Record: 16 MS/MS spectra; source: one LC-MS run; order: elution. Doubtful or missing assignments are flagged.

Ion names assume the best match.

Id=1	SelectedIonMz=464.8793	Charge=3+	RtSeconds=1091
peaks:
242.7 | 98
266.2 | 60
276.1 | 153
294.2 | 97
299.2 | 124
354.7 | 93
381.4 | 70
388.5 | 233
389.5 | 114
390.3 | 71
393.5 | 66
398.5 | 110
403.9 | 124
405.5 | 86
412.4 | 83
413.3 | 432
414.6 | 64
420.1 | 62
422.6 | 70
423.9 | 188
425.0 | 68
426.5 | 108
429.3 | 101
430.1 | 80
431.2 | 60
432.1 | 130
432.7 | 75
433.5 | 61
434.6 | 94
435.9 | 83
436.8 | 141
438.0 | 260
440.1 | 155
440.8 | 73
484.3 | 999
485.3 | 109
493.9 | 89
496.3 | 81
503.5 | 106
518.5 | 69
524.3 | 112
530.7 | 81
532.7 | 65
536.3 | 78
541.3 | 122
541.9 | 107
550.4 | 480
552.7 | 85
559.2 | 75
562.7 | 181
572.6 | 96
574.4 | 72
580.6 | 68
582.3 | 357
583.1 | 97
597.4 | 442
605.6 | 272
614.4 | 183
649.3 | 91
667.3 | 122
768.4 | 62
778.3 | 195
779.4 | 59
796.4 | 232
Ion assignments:
- 413.3: y3
- 484.3: y4
- 597.4: y5
- 550.4: y10++
- 614.4: y11++
- 294.2: b2
- 496.3: b4
- 667.3: b6
- 796.4: b7
- 559.2: b10++
- 536.3: b5-NH3
- 649.3: b6-H2O
- 778.3: b7-H2O
- 266.2: a2
- 276.1: y2 or b2-H2O
- 485.3: y4 isotope
Proposed peptide: [Formyl]-HQSDGNEIAHTR
Confidence in the match: 85%
Chemical formula: C55H85N21O22
Neutral mass: 1391.616 Da

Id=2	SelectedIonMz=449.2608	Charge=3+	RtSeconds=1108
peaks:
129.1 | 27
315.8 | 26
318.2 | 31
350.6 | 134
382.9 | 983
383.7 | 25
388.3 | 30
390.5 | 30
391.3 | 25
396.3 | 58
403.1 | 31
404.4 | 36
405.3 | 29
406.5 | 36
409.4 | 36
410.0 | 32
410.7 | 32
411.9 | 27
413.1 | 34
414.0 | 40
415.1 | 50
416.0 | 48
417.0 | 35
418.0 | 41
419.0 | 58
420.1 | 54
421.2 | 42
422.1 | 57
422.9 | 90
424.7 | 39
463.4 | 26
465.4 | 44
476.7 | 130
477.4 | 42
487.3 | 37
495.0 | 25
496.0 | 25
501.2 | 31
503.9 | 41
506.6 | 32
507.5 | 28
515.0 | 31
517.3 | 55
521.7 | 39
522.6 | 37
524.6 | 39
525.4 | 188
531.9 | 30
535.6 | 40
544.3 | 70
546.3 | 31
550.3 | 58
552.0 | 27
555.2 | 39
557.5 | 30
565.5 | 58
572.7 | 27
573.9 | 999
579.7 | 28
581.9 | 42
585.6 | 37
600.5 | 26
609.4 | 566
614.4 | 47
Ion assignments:
- 388.3: y3
- 517.3: y4
- 573.9: y10++
- 350.6: b7++
Proposed peptide: VVAFSPVT[Formyl]ELKK
Confidence in the match: 60%
Could also be: VVAFS[Formyl]PVTELKK (confidence 10%)
Neutral mass: 1344.761 Da

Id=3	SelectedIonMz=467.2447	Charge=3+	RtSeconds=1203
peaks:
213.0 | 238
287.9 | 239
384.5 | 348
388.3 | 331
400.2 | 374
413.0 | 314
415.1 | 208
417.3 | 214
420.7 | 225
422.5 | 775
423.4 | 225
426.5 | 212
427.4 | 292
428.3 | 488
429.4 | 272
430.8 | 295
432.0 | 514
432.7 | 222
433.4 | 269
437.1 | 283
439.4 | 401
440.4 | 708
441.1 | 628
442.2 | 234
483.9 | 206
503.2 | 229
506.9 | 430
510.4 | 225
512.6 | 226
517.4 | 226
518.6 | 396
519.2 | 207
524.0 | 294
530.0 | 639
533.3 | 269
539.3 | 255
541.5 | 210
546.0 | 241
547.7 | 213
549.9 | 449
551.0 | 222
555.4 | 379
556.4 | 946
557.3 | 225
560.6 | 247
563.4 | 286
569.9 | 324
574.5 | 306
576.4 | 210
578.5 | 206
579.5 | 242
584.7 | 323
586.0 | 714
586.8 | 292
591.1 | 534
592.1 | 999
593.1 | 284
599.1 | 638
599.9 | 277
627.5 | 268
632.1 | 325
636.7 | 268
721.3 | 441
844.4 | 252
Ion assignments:
- 388.3: y4
- 503.2: y5
- 844.4: y8
- 428.3: b3
- 556.4: b4
- 506.9: b8++
- 563.4: b9++
- 599.1: b10++
- 627.5: b11++
- 539.3: b4-NH3
- 400.2: a3
- 557.3: b4 isotope
Proposed peptide: [Carbamidomethyl]-RDVKPDEDLAGK
Confidence in the match: 40%
Could also be: RD[Carbamidomethyl]VKPDEDLAGK (confidence 25%); RDVK[Carbamidomethyl]PDEDLAGK (confidence 10%)
Neutral mass: 1398.712 Da

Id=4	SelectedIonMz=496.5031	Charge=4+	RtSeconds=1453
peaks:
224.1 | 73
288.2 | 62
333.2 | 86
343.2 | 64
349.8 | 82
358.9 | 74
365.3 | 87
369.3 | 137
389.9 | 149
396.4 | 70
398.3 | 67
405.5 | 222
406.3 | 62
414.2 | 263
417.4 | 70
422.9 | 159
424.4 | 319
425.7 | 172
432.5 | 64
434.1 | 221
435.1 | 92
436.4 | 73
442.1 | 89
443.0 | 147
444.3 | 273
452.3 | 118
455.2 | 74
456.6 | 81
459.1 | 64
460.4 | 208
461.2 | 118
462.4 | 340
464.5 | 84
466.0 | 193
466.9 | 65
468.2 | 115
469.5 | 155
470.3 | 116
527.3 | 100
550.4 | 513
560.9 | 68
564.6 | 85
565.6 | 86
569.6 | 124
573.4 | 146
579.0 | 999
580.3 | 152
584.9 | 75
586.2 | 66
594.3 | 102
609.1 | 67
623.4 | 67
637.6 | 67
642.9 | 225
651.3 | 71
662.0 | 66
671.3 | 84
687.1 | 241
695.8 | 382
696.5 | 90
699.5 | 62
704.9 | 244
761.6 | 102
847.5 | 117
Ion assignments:
- 333.2: y2
- 462.4: y3
- 288.2: y4++
- 550.4: y9++
- 579.0: y10++
- 642.9: y11++
- 398.3: b3
- 527.3: b4
- 699.5: b6
- 414.2: b7++
- 443.0: b8++
- 704.9: b13++
- 761.6: b14++
- 444.3: y3-H2O
- 695.8: b13-H2O++
- 671.3: y12++ or a6
Proposed peptide: IRQEDGQGPRPSSIEE[Carbamidomethyl]K
Confidence in the match: 55%
Could also be: IRQEDGQGPRPSSIE[Carbamidomethyl]EK (confidence 10%); IRQEDGQGPRPSSIEEK[Carbamidomethyl] (confidence 10%)
Neutral mass: 1981.983 Da

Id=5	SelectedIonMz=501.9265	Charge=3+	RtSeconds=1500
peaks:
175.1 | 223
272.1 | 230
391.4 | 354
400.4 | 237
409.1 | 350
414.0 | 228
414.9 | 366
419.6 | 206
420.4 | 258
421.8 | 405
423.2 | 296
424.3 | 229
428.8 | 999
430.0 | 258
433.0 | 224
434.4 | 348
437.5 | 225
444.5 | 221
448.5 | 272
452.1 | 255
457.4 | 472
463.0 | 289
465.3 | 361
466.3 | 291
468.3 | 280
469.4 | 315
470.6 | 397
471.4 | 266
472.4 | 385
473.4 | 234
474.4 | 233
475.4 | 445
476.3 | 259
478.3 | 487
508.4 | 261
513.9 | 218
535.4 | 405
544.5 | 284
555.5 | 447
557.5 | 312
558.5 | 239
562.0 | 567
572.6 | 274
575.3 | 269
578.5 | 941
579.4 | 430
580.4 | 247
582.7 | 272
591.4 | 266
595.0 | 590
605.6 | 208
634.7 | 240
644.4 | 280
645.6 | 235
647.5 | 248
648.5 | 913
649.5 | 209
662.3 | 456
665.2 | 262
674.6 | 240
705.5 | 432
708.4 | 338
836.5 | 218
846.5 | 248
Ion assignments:
- 175.1: y1
- 478.3: y4
- 591.4: y5
- 648.5: y6
- 421.8: y7++
- 465.3: y8++
- 557.5: y10++
- 674.6: y12++
- 391.4: b3
- 575.3: b5
- 662.3: b6
- 428.8: b7++
- 457.4: b8++
- 513.9: b9++
- 649.5: y6 isotope
Proposed peptide: RSFPSSH[Carbamidomethyl]GLTTTR
Confidence in the match: 70%
Neutral mass: 1502.758 Da

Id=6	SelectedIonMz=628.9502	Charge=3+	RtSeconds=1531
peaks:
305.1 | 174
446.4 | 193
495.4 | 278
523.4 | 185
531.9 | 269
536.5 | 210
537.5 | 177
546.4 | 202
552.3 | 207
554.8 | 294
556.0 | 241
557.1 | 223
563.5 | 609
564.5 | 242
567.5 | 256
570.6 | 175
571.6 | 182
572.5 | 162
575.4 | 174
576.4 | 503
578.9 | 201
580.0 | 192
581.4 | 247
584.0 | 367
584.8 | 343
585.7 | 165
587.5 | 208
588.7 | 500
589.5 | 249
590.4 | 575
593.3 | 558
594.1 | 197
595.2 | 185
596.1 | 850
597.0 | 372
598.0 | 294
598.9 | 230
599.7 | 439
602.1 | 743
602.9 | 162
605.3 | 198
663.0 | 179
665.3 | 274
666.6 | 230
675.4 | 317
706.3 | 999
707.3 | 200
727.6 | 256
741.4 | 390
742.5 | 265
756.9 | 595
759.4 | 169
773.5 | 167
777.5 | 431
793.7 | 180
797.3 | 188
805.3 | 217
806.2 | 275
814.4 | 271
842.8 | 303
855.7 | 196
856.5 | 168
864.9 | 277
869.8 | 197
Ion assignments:
- 305.1: y3
- 605.3: y5
- 706.3: y6
- 777.5: y7
- 446.4: y8++
- 531.9: y10++
- 567.5: y11++
- 675.4: y13++
- 756.9: y14++
- 814.4: y15++
- 864.9: y16++
- 665.3: b5
- 554.8: b10++
- 590.4: b11++
- 869.8: b16++
- 707.3: y6 isotope
Proposed peptide: [Formyl]-KTDYESAGNNATYHGTK
Confidence in the match: 60%
Could also be: K[Formyl]TDYESAGNNATYHGTK (confidence 30%)
Protein match: Catenin delta-2 (Ctnnd2, O35927)
Neutral mass: 1883.829 Da

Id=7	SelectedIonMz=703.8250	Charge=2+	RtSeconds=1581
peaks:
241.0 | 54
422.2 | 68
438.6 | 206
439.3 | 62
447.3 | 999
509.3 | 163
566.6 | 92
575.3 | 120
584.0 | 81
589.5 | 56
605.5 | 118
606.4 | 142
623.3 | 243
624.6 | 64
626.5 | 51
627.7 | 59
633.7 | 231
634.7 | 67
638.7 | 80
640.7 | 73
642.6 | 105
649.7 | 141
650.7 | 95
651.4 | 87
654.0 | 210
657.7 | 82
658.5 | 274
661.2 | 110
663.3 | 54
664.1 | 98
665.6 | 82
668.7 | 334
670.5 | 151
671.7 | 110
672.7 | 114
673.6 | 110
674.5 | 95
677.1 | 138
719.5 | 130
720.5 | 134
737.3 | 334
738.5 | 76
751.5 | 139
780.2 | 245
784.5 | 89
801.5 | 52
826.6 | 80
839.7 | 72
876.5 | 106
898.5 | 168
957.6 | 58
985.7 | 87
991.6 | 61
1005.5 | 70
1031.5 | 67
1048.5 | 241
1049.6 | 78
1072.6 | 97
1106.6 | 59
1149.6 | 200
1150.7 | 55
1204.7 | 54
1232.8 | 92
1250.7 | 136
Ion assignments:
- 422.2: y3
- 509.3: y4
- 623.3: y5
- 737.3: y6
- 447.3: y7++
- 584.0: y10++
- 670.5: b6
- 784.5: b7
- 898.5: b8
- 1072.6: b10
- 991.6: y8-NH3
- 957.6: a9
- 738.5: y6 isotope
Proposed peptide: [Formyl]-LVTGDRNNSSC[Carbamidomethyl]R
Confidence in the match: 90%
Chemical formula: C53H91N21O22S
Neutral mass: 1405.635 Da

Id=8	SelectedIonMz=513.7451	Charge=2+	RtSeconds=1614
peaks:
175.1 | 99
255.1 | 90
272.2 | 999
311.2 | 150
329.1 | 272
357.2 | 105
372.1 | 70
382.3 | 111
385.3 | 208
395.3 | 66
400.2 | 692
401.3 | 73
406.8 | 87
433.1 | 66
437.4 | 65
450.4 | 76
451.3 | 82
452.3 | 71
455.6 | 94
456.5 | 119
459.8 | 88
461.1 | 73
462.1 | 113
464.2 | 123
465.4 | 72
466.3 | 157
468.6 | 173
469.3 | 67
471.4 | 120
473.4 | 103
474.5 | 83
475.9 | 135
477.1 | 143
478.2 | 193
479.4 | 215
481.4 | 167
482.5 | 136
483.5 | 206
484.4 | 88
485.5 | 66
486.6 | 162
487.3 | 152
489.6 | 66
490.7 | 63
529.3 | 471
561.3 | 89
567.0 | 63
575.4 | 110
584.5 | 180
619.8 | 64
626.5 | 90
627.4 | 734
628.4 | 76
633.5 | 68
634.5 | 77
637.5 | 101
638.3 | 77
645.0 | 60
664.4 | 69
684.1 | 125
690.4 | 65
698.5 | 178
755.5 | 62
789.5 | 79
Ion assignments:
- 175.1: y1
- 272.2: y2
- 627.4: y5
- 698.5: y6
- 406.8: y7++
- 450.4: y8++
- 329.1: b3
- 400.2: b4
- 529.3: b5
- 755.5: b7
- 255.1: y2-NH3
- 311.2: b3-H2O
- 628.4: y5 isotope
Proposed peptide: [Formyl]-VSNAEPEPR
Confidence in the match: 90%
Chemical formula: C42H67N13O17
Protein match: Septin-8 (Septin8, Q8CHH9)
Neutral mass: 1025.476 Da

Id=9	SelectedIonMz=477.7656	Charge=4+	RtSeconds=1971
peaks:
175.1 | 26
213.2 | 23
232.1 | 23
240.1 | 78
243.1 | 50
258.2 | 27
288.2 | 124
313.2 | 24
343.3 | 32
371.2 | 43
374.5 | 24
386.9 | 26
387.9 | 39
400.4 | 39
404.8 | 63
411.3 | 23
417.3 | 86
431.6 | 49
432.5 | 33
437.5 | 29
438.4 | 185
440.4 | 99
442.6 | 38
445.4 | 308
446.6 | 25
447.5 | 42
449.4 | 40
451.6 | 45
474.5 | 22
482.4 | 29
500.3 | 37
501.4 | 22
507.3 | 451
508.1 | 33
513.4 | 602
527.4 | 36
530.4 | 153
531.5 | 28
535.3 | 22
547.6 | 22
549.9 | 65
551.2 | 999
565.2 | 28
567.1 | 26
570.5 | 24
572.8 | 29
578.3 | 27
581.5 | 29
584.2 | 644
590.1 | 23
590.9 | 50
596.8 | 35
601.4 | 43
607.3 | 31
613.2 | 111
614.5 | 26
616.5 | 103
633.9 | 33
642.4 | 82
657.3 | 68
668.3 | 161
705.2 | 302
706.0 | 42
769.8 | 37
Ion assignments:
- 175.1: y1
- 232.1: y2
- 417.3: y3
- 530.4: y4
- 601.4: y5
- 438.4: y13+++
- 705.2: y14++
- 513.4: y15+++
- 551.2: y16+++
- 584.2: y17+++
- 613.2: y18+++
- 258.2: b3
- 371.2: b4
- 500.3: b5
- 445.4: b9-H2O++
- 531.5: y4 isotope
Proposed peptide: ASVLEPGRPASAGNALK[Carbamidomethyl]GR
Confidence in the match: 90%
Chemical formula: C80H138N28O26
Neutral mass: 1907.033 Da

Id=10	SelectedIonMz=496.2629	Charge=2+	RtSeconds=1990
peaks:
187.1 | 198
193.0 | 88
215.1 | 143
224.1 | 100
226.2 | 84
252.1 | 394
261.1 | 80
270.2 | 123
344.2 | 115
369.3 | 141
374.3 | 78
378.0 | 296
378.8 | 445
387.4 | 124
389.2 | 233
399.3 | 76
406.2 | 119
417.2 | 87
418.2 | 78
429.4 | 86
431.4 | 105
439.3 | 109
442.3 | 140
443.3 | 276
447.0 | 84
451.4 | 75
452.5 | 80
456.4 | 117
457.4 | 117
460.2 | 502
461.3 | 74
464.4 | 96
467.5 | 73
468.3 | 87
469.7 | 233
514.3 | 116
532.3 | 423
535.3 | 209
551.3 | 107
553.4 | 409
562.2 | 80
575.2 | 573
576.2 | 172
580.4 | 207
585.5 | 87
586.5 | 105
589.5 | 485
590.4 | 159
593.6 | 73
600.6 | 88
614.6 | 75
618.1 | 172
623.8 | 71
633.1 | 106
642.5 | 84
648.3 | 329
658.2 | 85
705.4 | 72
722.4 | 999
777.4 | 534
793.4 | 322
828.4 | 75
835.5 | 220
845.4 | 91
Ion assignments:
- 261.1: y2
- 460.2: y4
- 575.2: y5
- 722.4: y6
- 835.5: y7
- 270.2: b2
- 417.2: b3
- 532.3: b4
- 845.4: b7
- 443.3: y4-NH3
- 705.4: y6-NH3
- 252.1: b2-H2O
- 399.3: b3-H2O
- 514.3: b4-H2O
- 828.4: b7-NH3
- 389.2: a3
- 461.3: y4 isotope
- 576.2: y5 isotope
Proposed peptide: [Formyl]-KLFDQANK
Confidence in the match: 80%
Could also be: K[Formyl]LFDQANK (confidence 5%)
Neutral mass: 990.511 Da

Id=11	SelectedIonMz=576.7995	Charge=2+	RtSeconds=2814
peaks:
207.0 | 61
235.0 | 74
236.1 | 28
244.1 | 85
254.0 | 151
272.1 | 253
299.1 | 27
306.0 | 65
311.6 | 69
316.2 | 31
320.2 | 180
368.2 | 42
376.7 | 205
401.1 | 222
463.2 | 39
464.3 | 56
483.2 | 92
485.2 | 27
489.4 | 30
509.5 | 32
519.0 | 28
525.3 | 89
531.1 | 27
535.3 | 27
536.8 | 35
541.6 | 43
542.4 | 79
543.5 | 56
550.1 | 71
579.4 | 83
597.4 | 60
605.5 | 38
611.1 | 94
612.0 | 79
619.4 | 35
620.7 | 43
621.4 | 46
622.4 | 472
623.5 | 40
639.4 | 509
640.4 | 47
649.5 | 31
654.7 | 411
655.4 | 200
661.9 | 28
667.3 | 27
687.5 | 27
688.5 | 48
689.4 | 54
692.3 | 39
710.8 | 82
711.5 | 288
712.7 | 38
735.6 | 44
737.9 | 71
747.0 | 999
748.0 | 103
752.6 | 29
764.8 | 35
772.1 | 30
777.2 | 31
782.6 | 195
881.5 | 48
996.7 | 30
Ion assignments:
- 485.2: y4
- 542.4: y5
- 639.4: y6
- 320.2: y6++
- 376.7: y7++
- 401.1: b3
- 622.4: y6-NH3
- 254.0: b2-H2O
- 244.1: a2
- 272.1: b2 or y2
- 525.3: y5-NH3 or y9-H2O++
- 623.5: y6-NH3 isotope
Proposed peptide: [Formyl]-GWELPGGRPR
Confidence in the match: 75%
Neutral mass: 1151.584 Da

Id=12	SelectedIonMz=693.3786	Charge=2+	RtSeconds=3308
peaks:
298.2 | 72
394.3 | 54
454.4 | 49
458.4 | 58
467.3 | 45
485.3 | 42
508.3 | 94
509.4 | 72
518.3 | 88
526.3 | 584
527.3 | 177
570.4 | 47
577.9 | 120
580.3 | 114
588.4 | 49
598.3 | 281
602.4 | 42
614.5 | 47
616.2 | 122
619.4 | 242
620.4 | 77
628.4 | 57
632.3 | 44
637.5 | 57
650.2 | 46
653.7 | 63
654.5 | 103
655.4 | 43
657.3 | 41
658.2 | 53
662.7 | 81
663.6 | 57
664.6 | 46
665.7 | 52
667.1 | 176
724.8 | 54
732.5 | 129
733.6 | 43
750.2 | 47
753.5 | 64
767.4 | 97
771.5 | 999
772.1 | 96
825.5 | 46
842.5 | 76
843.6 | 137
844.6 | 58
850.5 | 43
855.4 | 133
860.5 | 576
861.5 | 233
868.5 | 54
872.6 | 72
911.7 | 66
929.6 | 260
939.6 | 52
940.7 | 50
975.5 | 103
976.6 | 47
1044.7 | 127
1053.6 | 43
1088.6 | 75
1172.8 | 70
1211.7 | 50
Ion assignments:
- 518.3: y5
- 619.4: y6
- 732.5: y7
- 860.5: y8
- 975.5: y9
- 1088.6: y10
- 298.2: b2
- 526.3: b4
- 654.5: b5
- 767.4: b6
- 868.5: b7
- 939.6: b8
- 1053.6: b9
- 1211.7: b11
- 842.5: y8-H2O
- 843.6: y8-NH3
- 394.3: b3-NH3
- 508.3: b4-H2O
- 637.5: b5-NH3
- 850.5: b7-H2O
- 527.3: b4 isotope
- 620.4: y6 isotope
- 655.4: b5 isotope
- 733.6: y7 isotope
- 844.6: y8-NH3 isotope
- 861.5: y8 isotope
- 976.6: y9 isotope
Proposed peptide: [Formyl]-LRLDQLTANSAR
Confidence in the match: 85%
Chemical formula: C57H100N20O20
Protein match: Glial fibrillary acidic protein (Gfap, P03995)
Neutral mass: 1384.743 Da

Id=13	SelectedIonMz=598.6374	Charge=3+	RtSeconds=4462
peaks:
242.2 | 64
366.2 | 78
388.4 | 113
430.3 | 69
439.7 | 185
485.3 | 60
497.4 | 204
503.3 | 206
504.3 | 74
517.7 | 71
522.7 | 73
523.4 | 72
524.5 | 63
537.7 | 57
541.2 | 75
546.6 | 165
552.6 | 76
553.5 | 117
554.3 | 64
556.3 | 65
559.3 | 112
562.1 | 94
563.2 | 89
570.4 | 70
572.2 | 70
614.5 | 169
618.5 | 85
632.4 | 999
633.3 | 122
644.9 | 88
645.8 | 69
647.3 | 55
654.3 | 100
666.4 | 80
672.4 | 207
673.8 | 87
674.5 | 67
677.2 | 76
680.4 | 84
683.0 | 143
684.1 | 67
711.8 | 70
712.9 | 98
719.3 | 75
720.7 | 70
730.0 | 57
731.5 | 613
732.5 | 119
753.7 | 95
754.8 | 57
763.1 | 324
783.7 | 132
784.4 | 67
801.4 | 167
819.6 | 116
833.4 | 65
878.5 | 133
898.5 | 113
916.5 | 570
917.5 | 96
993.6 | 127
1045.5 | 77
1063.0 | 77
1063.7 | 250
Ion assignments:
- 388.4: y3
- 503.3: y4
- 632.4: y5
- 731.5: y6
- 878.5: y7
- 439.7: y7++
- 993.6: y8
- 497.4: y8++
- 562.1: y9++
- 618.5: y10++
- 683.0: y11++
- 763.1: y12++
- 819.6: y13++
- 430.3: b3
- 559.3: b4
- 672.4: b5
- 801.4: b6
- 916.5: b7
- 1063.7: b8
- 485.3: y4-H2O
- 654.3: b5-H2O
- 784.4: b6-NH3
- 898.5: b7-H2O
- 523.4: b8-H2O++
- 242.2: a2
- 504.3: y4 isotope
- 633.3: y5 isotope
- 732.5: y6 isotope
- 917.5: b7 isotope
Proposed peptide: [Formyl]-KLC[Carbamidomethyl]ELEDFVEDLKK
Confidence in the match: 85%
Chemical formula: C79H128N18O27S
Neutral mass: 1792.890 Da

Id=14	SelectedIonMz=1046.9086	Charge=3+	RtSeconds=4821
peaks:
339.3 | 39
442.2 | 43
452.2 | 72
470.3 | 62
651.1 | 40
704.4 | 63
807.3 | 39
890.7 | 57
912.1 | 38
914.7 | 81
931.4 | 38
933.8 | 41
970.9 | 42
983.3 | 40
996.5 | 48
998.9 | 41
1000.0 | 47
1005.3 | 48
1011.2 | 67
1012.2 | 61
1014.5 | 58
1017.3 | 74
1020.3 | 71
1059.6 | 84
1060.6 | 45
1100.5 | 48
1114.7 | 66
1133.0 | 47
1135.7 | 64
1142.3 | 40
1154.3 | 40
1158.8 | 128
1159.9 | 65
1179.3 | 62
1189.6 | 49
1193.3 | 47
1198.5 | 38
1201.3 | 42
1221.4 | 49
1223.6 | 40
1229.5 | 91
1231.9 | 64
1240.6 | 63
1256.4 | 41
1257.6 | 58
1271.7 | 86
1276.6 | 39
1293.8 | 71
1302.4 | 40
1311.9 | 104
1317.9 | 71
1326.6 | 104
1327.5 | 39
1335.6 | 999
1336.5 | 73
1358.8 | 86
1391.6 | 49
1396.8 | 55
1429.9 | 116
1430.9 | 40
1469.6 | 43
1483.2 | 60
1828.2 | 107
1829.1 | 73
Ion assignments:
- 704.4: y6
- 1059.6: y9
- 1158.8: y10
- 1271.7: y11
- 1358.8: y12
- 1429.9: y13
- 1828.2: y17
- 914.7: y17++
- 1014.5: y19++
- 1114.7: y21++
- 1229.5: y23++
- 1335.6: y25++
- 470.3: b4
- 1198.5: b11
- 1311.9: b12
- 1154.3: b22++
- 1396.8: b26++
- 339.3: b3-H2O
- 1326.6: y25-H2O++ or y25-NH3++
- 1060.6: y9 isotope
- 1159.9: y10 isotope
- 1430.9: y13 isotope
- 1829.1: y17 isotope
Proposed peptide: [Formyl]-KLSIPDNDLSSLPTSIASLVNLKELDISK
Confidence in the match: 65%
Could also be: KLS[Formyl]IPDNDLSSLPTSIASLVNLKELDISK (confidence 15%)
Neutral mass: 3137.704 Da

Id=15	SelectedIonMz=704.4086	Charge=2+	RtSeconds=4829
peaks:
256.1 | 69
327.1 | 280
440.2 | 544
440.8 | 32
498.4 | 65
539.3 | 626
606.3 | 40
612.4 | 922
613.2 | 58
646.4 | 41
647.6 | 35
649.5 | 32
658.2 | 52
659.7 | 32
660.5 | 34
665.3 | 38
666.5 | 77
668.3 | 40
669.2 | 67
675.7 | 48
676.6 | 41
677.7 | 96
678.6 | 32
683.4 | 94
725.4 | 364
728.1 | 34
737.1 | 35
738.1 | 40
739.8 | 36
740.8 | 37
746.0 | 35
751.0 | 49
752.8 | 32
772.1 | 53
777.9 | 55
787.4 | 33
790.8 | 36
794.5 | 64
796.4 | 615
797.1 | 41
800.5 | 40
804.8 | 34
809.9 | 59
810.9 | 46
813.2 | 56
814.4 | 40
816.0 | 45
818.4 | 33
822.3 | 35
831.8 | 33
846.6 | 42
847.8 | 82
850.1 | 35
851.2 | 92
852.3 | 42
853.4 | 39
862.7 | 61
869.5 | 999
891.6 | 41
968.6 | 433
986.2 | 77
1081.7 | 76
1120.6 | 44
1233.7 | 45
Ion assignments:
- 612.4: y5
- 683.4: y6
- 869.5: y7
- 968.6: y8
- 1081.7: y9
- 256.1: b2
- 327.1: b3
- 440.2: b4
- 539.3: b5
- 725.4: b6
- 796.4: b7
- 1120.6: b10
- 1233.7: b11
- 498.4: y4-NH3
- 666.5: y6-NH3
- 613.2: y5 isotope
Proposed peptide: [Formyl]-NLAIVWAPNLLR
Confidence in the match: 90%
Chemical formula: C66H106N18O16
Neutral mass: 1406.803 Da

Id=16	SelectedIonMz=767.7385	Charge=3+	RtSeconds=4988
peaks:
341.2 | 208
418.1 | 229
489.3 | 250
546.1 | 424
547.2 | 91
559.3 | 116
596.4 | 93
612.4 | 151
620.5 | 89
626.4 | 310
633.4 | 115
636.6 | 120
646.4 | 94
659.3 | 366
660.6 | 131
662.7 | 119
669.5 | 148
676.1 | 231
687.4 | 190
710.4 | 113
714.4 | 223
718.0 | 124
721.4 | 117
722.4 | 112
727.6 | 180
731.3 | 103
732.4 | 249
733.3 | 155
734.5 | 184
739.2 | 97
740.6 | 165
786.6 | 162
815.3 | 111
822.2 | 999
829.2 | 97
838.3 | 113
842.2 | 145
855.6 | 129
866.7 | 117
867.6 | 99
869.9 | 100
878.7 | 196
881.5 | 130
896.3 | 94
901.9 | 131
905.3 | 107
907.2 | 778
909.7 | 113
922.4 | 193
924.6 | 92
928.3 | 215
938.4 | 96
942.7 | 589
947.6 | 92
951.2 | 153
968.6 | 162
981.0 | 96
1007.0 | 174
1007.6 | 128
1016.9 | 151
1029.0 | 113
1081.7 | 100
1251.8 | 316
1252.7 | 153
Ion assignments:
- 341.2: y3
- 714.4: y7
- 815.3: y8
- 928.3: y9
- 1251.8: y12
- 626.4: y12++
- 676.1: y13++
- 740.6: y14++
- 878.7: y16++
- 907.2: y17++
- 942.7: y18++
- 1007.0: y19++
- 418.1: b3
- 489.3: b4
- 546.1: b5
- 659.3: b6
- 687.4: b12++
- 981.0: b18++
- 822.2: y15++ or b7
- 547.2: b5 isotope
- 1252.7: y12 isotope
Proposed peptide: [Formyl]-FLEAGIYEVPIIITDSGNPPK
Confidence in the match: 90%
Chemical formula: C107H165N23O33
Protein match: Cadherin-2 (Cdh2, P15116)
Neutral mass: 2300.194 Da

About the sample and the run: Species listed for the study: Mus musculus and Rattus norvegicus. Sample details: material: brain membrane fraction; treatment: affinity purification with anti-RTN4R; method: Orbitrap Elite, CID top10. Protease used: trypsin. Fragment masses are of low resolution, good to about 0.5 m/z.